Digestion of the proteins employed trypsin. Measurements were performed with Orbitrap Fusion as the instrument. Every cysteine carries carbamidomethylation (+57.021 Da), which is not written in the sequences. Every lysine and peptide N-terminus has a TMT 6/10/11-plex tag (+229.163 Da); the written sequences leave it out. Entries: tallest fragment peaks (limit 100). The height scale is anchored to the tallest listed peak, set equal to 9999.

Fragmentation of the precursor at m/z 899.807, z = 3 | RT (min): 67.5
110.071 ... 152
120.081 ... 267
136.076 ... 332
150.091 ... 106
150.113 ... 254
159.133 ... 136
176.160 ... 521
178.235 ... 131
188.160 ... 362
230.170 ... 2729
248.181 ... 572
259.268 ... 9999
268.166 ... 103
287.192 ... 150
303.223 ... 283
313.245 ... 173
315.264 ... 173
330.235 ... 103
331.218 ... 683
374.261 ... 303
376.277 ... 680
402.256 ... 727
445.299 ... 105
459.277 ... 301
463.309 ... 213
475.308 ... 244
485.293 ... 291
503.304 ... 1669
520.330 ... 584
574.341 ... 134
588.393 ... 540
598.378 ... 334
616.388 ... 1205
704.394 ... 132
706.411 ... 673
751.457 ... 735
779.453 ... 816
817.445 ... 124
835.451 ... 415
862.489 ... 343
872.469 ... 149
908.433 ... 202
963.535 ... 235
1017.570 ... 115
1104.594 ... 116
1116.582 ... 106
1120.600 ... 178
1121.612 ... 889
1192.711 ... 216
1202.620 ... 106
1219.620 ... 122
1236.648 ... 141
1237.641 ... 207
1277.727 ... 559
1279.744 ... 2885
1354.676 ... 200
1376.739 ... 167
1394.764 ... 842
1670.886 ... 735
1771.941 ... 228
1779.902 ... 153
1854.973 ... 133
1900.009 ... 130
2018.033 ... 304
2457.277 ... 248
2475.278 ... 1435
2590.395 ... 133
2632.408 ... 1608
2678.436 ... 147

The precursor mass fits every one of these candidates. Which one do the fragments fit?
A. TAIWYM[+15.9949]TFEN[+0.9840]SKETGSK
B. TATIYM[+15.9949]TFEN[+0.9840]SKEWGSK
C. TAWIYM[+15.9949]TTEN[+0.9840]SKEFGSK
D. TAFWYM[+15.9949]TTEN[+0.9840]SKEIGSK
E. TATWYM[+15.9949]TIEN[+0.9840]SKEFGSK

TATIYM[+15.9949]TFEN[+0.9840]SKEWGSK (B).

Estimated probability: 0.99
Assignments: y7 at 1279.74, cleaved tag at 230.17, b3 at 503.30, b4 at 616.39, y8 at 1394.76, b5 at 779.45, a5 at 751.46, y10 at 1670.89, b2 at 402.26, b1 at 331.22, y1 at 376.28, y4 at 706.41, y3 at 520.33, a4 at 588.39, y5 at 835.45, b6-CH4SO at 862.49, b4-H2O at 598.38, imm Y at 136.08, y13-CH4SO at 2018.03, a2 at 374.26, b3-H2O at 485.29, a1 at 303.22, imm F at 120.08, a3 at 475.31, b7-CH4SO at 963.54, y11 at 1771.94, y6 at 1192.71, y2 at 463.31, b10-CH4SO at 1354.68, internal SKE at 574.34, y12-CH4SO at 1854.97, y5-H2O at 817.45, y2-H2O at 445.30